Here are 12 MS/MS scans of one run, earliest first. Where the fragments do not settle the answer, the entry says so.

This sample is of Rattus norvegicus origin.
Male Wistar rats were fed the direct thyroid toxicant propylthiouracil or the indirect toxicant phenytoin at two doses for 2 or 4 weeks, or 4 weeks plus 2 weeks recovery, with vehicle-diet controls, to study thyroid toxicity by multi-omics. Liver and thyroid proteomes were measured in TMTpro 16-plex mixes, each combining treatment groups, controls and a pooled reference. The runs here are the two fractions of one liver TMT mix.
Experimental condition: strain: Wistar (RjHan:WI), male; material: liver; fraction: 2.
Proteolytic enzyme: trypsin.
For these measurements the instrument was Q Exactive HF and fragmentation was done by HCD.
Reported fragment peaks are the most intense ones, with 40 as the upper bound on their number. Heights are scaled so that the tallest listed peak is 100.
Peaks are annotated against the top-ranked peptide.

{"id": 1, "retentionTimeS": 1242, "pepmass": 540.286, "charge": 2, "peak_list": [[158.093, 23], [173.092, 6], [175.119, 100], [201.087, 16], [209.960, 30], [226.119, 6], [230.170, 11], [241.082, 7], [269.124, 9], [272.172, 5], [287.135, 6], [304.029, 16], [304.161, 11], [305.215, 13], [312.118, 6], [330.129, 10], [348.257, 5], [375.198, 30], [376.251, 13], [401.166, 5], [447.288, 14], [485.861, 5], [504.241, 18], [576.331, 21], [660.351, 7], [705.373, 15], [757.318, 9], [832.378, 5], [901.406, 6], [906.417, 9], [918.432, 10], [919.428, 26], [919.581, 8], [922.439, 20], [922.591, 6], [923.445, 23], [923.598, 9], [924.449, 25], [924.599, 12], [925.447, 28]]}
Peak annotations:
175.119 → y1
304.161 → y2
375.198 → y3
504.241 → y4
376.251 → b1
447.288 → b2
576.331 → b3
705.373 → b4
158.093 → y1-17
287.135 → y2-17
348.257 → a1
173.092 → int AE-28
201.087 → int AE
312.118 → int AEE-18
330.129 → int AEE
401.166 → int AEEA
305.215 → cleaved tag
Possible peptides:
#1 [+304.2071]-AAEEAER - 0.99
Modified residues: a TMTpro tag on the N-terminus
Molecular formula: C38[13C]7H75N11[15N]2O17
Monoisotopic mass: 1078.5579 Da
Share of listed intensity explained: 52%
Bonds covered: 6 of 6

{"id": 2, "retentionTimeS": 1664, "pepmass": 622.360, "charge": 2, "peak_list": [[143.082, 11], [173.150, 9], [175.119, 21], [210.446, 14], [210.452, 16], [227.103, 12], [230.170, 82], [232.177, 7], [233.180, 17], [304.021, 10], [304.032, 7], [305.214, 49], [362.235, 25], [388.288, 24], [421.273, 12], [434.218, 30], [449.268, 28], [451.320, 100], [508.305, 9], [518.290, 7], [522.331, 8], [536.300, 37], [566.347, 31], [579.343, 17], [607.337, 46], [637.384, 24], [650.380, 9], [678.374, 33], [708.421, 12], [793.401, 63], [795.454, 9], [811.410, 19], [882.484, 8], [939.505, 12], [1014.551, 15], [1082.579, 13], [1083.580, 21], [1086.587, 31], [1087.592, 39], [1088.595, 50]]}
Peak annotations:
451.320 → y1
566.347 → y2
637.384 → y3
708.421 → y4
795.454 → y5
882.484 → y6
362.235 → b1
449.268 → b2
536.300 → b3
607.337 → b4
678.374 → b5
793.401 → b6
518.290 → b3-18
421.273 → a2
508.305 → a3
579.343 → a4
650.380 → a5
143.082 → int AA
305.214 → cleaved tag
Possible peptides:
#1 [+304.2071]-GSSAADK[+304.2071] - 0.99
Modified residues: a TMTpro tag on the N-terminus and a TMTpro tag on K7
Molecular formula: C40[13C]14H92N10[15N]4O18
Monoisotopic mass: 1242.7065 Da
Share of listed intensity explained: 54%
Bonds covered: 6 of 6
Protein: Peroxisomal multifunctional enzyme type 2 (Hsd17b4, P97852)
Location: 51-57
Species: Rattus norvegicus

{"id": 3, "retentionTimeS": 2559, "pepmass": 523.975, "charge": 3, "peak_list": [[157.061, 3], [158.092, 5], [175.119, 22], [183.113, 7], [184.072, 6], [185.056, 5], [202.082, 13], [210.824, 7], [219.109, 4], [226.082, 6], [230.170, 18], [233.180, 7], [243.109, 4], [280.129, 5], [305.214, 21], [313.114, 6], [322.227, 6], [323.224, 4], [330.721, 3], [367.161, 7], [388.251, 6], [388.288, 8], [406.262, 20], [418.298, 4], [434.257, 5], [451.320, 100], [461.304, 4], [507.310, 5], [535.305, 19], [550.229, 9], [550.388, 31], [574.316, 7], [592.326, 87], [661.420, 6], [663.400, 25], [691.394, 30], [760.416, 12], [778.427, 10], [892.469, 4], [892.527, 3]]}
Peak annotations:
451.320 → y1
550.388 → y2
406.262 → b1
535.305 → b2
592.326 → b3
691.394 → b4
778.427 → b5
892.469 → b6
661.420 → y3-17
574.316 → b3-18
760.416 → b5-18
507.310 → a2
663.400 → a4
184.072 → int SN-18
202.082 → int SN
243.109 → int NQ
305.214 → cleaved tag
Possible peptides:
#1 [+304.2071]-TEGVSNQVK[+304.2071] - 0.99
Modified residues: a TMTpro tag on the N-terminus and a TMTpro tag on K9
Molecular formula: C55[13C]14H118N14[15N]4O22
Monoisotopic mass: 1568.9019 Da
Share of listed intensity explained: 72%
Bonds covered: 8 of 8
Protein: Ribosome-binding protein 1 (Rrbp1, F1M853)
Location: 602-610
Species: Rattus norvegicus

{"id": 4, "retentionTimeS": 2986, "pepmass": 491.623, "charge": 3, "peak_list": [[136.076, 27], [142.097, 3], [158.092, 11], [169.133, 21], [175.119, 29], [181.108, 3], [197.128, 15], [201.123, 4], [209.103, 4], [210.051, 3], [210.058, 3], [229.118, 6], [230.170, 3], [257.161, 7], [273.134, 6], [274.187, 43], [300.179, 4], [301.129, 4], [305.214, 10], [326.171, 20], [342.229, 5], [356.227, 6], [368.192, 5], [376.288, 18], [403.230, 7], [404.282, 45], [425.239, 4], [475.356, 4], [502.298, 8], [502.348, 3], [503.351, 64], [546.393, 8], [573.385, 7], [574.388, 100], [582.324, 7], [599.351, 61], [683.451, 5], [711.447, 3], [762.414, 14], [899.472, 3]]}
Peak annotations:
175.119 → y1
274.187 → y2
403.230 → y3
502.298 → y4
599.351 → y5
300.179 → y5(2+)
762.414 → y6
899.472 → y7
404.282 → b1
503.351 → b2
574.388 → b3
711.447 → b4
356.227 → b4(2+)
158.092 → y1-17
257.161 → y2-17
582.324 → y5-17
376.288 → a1
475.356 → a2
546.393 → a3
683.451 → a4
169.133 → int PV-28
181.108 → int AH-28
197.128 → int PV
201.123 → int VE-28
209.103 → int AH
229.118 → int VE
273.134 → int HY-28
301.129 → int HY
326.171 → int PVE
425.239 → int PVEV
136.076 → immonium Y
305.214 → cleaved tag
Possible peptides:
#1 [+304.2071]-VVAHYPVEVR - 0.99
Modified residues: a TMTpro tag on the N-terminus
Molecular formula: C62[13C]7H110N16[15N]2O17
Monoisotopic mass: 1471.8472 Da
Share of listed intensity explained: 95%
Bonds covered: 9 of 9
Protein: L-gulonolactone oxidase (Gulo, P10867)
Location: 333-342
Species: Rattus norvegicus

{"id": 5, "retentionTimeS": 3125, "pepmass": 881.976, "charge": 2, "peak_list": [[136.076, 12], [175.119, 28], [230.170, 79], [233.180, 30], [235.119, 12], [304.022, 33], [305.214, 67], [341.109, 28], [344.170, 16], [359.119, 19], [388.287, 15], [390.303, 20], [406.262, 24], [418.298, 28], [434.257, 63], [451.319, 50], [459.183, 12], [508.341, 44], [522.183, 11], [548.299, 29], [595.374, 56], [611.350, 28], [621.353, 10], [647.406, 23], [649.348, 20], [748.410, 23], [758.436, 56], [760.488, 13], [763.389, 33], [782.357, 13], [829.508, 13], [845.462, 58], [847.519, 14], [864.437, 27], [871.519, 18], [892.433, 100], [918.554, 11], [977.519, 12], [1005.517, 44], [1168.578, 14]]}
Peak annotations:
451.319 → y1
508.341 → y2
595.374 → y3
758.436 → y4
871.519 → y5
434.257 → b1
548.299 → b2
649.348 → b3
763.389 → b4
892.433 → b5
1005.517 → b6
1168.578 → b7
406.262 → a1
621.353 → a3
864.437 → a5
977.519 → a6
459.183 → int NTNE
136.076 → immonium Y
305.214 → cleaved tag
Possible peptides:
#1 [+304.2071]-ENTNEIYSGK[+304.2071] - 0.99
Modified residues: a TMTpro tag on the N-terminus and a TMTpro tag on K10
Molecular formula: C64[13C]14H125N15[15N]4O26
Monoisotopic mass: 1761.9394 Da
Share of listed intensity explained: 57%
Bonds covered: 9 of 9
Protein: Integrin beta-1 (Itgb1, P49134)
Location: 543-552
Species: Rattus norvegicus

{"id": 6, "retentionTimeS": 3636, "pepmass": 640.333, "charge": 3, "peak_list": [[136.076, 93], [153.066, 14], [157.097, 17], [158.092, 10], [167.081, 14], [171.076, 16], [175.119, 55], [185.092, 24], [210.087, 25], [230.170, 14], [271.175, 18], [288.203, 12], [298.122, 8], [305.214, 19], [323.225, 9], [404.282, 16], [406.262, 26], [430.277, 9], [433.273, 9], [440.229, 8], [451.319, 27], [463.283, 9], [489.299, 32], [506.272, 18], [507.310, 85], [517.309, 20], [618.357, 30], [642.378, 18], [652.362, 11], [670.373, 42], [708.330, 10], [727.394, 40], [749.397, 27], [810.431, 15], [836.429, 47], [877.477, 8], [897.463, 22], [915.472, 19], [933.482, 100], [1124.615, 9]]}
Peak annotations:
175.119 → y1
288.203 → y2
430.277 → y4
517.309 → y5
618.357 → y6
749.397 → y7
836.429 → y8
933.482 → y9
406.262 → b1
507.310 → b2
670.373 → b3
727.394 → b4
915.472 → b6
158.092 → y1-17
271.175 → y2-17
489.299 → b2-18
652.362 → b3-18
810.431 → b5-18
897.463 → b6-18
642.378 → a3
157.097 → int PS-28
167.081 → int PS-18
185.092 → int PS
136.076 → immonium Y
305.214 → cleaved tag
Possible peptides:
#1 [+304.2071]-TTYGTSAPSMTSAALR - 0.99
Modified residues: a TMTpro tag on the N-terminus
Molecular formula: C75[13C]7H136N20[15N]2O28S
Monoisotopic mass: 1917.9791 Da
Share of listed intensity explained: 80%
Bonds covered: 13 of 15
Protein: Aflatoxin B1 aldehyde reductase member 2 (Akr7a2, Q8CG45)
Location: 290-305
Species: Rattus norvegicus

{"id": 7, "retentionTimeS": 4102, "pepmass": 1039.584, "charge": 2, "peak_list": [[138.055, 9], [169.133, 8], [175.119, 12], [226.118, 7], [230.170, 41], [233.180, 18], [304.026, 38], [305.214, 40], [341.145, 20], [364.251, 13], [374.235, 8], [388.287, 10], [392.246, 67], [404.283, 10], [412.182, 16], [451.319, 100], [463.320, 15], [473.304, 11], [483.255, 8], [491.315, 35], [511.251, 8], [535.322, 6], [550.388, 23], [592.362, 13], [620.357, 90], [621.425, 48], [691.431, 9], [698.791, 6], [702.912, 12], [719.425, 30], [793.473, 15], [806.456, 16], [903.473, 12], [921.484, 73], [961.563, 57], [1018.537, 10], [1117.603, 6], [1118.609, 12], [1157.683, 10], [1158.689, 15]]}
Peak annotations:
451.319 → y1
550.388 → y2
621.425 → y3
793.473 → y5
961.563 → y7
1157.683 → y9
392.246 → b1
491.315 → b2
620.357 → b3
719.425 → b4
806.456 → b5
921.484 → b6
1018.537 → b7
1117.603 → b8
473.304 → b2-18
903.473 → b6-18
364.251 → a1
463.320 → a2
592.362 → a3
691.431 → a4
226.118 → int PAG
341.145 → int PAGD
412.182 → int PAGDA
511.251 → int PAGDAV
305.214 → cleaved tag
Possible peptides:
#1 [+304.2071]-SVEVSDPVPAGDAVK[+304.2071] - 0.99
Modified residues: a TMTpro tag on the N-terminus and a TMTpro tag on K15
Molecular formula: C79[13C]14H154N18[15N]4O30
Monoisotopic mass: 2077.1552 Da
Share of listed intensity explained: 78%
Bonds covered: 12 of 14
Protein: Protein-glutamine gamma-glutamyltransferase 2 (Tgm2, Q9WVJ6)
Location: 634-648
Species: Rattus norvegicus

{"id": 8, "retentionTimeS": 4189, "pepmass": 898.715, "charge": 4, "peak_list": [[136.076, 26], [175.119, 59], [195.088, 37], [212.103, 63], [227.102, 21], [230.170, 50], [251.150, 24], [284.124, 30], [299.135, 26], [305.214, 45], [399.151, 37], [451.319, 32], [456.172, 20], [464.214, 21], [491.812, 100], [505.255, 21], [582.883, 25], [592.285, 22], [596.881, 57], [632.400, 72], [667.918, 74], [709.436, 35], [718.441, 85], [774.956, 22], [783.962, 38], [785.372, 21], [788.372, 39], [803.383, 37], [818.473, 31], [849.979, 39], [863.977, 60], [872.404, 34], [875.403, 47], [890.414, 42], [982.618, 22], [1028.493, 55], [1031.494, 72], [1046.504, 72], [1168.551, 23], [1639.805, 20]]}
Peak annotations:
175.119 → y1
505.255 → y4
788.372 → y7
875.403 → y8
1031.494 → y10
1168.551 → y11
982.618 → b4
491.812 → b4(2+)
596.881 → b6(2+)
632.400 → b7(2+)
667.918 → b8(2+)
718.441 → b9(2+)
709.436 → b9-18(2+)
195.088 → int HG
227.102 → int PE
251.150 → int LH
284.124 → int GPE
399.151 → int PEGD
305.214 → cleaved tag
Possible peptides:
#1 [+304.2071]-TSGK[+304.2071]PIAATM[+15.9949]C[+57.0215]IGPEGDLHGVSPGEC[+57.0215]AVR - 0.80
#2 [+304.2071]-TSGK[+304.2071]PIAATMC[+57.0215]IGP[+15.9949]EGDLHGVSPGEC[+57.0215]AVR - 0.05

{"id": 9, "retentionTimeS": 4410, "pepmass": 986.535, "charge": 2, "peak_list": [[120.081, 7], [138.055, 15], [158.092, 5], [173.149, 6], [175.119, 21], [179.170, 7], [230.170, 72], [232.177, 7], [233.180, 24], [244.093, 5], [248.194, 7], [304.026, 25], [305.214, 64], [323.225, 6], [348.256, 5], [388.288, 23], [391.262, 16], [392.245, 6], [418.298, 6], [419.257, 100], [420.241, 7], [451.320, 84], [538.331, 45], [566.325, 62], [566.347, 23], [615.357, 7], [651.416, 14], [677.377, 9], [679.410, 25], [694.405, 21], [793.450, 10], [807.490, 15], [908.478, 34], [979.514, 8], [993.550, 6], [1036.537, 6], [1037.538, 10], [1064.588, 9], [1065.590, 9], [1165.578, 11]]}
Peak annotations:
451.320 → y1
566.347 → y2
694.405 → y3
807.490 → y4
993.550 → y6
1064.588 → y7
419.257 → b1
566.325 → b2
679.410 → b3
793.450 → b4
908.478 → b5
979.514 → b6
1036.537 → b7
1165.578 → b8
677.377 → y3-17
391.262 → a1
538.331 → a2
651.416 → a3
244.093 → int QD
120.081 → immonium F
305.214 → cleaved tag
1065.590 → y7 isotope
Possible peptides:
#1 [+304.2071]-NFINDAGEIQDK[+304.2071] - 0.99
Modified residues: a TMTpro tag on the N-terminus and a TMTpro tag on K12
Molecular formula: C74[13C]14H140N18[15N]4O28
Monoisotopic mass: 1971.0559 Da
Share of listed intensity explained: 69%
Bonds covered: 11 of 11

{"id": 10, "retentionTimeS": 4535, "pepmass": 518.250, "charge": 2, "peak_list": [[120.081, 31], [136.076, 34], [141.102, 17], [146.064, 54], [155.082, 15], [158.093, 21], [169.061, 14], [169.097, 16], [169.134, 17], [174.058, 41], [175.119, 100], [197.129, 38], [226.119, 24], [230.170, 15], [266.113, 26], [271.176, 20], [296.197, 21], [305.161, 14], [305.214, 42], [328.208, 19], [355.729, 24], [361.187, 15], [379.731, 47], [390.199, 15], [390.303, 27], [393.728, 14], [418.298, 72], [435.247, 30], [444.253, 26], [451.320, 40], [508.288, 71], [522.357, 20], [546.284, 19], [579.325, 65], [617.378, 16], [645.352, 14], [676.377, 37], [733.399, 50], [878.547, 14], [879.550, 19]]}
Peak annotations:
175.119 → y1
508.288 → y4
579.325 → y5
676.377 → y6
733.399 → y7
174.058 → b1
158.093 → y1-17
271.176 → y2-17
146.064 → a1
141.102 → int PA-28
155.082 → int GP
169.097 → int PA
226.119 → int GPA
136.076 → immonium Y
Possible peptides:
#1 [+42.0106]-MEGPAGYLR - 0.99
Modified residues: acetylation on the N-terminus
Molecular formula: C45H70N12O14S
Monoisotopic mass: 1034.4855 Da
Share of listed intensity explained: 46%
Bonds covered: 6 of 8
Protein: Isoform L-type of Pyruvate kinase PKLR (Pklr, P12928-2)
Location: 1-9
Species: Rattus norvegicus

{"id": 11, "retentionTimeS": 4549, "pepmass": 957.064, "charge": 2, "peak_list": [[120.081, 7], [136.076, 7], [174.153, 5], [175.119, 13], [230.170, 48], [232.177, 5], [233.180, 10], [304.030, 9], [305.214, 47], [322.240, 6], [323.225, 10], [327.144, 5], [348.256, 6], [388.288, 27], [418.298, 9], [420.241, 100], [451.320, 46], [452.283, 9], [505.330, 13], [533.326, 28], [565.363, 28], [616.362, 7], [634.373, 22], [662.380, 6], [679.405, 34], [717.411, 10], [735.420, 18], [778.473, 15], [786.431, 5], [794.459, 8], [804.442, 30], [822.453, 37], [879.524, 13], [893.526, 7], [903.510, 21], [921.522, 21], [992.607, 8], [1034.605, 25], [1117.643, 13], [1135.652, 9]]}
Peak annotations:
451.320 → y1
565.363 → y2
679.405 → y3
778.473 → y4
879.524 → y5
992.607 → y6
420.241 → b1
533.326 → b2
634.373 → b3
735.420 → b4
822.453 → b5
921.522 → b6
1034.605 → b7
1135.652 → b8
662.380 → y3-17
616.362 → b3-18
717.411 → b4-18
804.442 → b5-18
903.510 → b6-18
1117.643 → b8-18
505.330 → a2
794.459 → a5
893.526 → a6
305.214 → cleaved tag
Possible peptides:
#1 [+304.2071]-DITTSVLTVNNK[+304.2071] - 0.99
Modified residues: a TMTpro tag on the N-terminus and a TMTpro tag on K12
Molecular formula: C71[13C]14H147N17[15N]4O27
Monoisotopic mass: 1912.1126 Da
Share of listed intensity explained: 76%
Bonds covered: 11 of 11
Protein: Glycine N-methyltransferase (Gnmt, P13255)
Location: 202-213
Species: Rattus norvegicus

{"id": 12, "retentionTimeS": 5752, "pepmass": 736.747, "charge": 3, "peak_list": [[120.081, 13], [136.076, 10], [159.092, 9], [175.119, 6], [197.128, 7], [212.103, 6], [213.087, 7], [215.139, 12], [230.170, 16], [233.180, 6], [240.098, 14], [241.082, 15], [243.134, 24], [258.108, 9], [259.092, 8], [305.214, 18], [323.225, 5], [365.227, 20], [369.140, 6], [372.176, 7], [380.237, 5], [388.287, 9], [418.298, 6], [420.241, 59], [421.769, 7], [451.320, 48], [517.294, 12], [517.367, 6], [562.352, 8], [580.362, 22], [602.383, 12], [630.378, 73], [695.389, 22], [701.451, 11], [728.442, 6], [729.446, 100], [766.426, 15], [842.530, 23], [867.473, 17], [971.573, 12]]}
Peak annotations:
451.320 → y1
580.362 → y2
695.389 → y3
766.426 → y4
867.473 → y5
420.241 → b1
517.294 → b2
630.378 → b3
729.446 → b4
842.530 → b5
971.573 → b6
562.352 → y2-18
602.383 → a3
701.451 → a4
197.128 → int LT-18
215.139 → int LT
240.098 → int EQ-18
241.082 → int EE-18
243.134 → int LE
258.108 → int EQ
259.092 → int EE
372.176 → int LEE
305.214 → cleaved tag
Possible peptides:
#1 [+304.2071]-DPLVLEEQLTADEK[+304.2071] - 0.99
Modified residues: a TMTpro tag on the N-terminus and a TMTpro tag on K14
Molecular formula: C85[13C]14H164N18[15N]4O33
Monoisotopic mass: 2207.2182 Da
Share of listed intensity explained: 79%
Bonds covered: 11 of 13
Protein: Glutaryl-CoA dehydrogenase, mitochondrial (Gcdh, A6IY64)
Location: 61-74
Species: Rattus norvegicus